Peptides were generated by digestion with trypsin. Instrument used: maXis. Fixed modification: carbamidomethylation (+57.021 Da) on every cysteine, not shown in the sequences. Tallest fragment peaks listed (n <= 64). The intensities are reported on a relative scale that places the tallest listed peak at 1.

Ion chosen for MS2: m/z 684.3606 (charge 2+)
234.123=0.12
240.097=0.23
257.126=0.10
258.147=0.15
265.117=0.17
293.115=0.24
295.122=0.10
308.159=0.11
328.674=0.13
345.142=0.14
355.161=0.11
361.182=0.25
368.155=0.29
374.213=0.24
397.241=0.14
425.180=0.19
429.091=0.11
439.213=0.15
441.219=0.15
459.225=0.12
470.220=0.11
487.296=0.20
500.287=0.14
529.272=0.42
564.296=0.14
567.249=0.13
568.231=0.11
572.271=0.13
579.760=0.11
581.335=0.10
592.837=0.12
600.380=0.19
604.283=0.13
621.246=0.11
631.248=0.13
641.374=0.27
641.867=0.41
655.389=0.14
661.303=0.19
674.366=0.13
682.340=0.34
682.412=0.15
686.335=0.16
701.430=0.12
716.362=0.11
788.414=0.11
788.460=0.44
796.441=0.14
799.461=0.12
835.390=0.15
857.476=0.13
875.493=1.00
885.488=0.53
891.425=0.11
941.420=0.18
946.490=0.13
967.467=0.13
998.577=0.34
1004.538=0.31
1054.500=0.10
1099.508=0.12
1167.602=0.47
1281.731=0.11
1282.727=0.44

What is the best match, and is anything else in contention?
SLYESSTLLAQR
How sure: 99%

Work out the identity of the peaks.
y3	374.213
y4	487.296
y5	600.380
y6	701.430
y7	788.460
y8-H2O	857.476
y8	875.493
y9	1004.538
y10	1167.602

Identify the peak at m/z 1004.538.
m/z 1004.538 is assigned as y9, that is, the last 9 residues (ESSTLLAQR), charge 1+.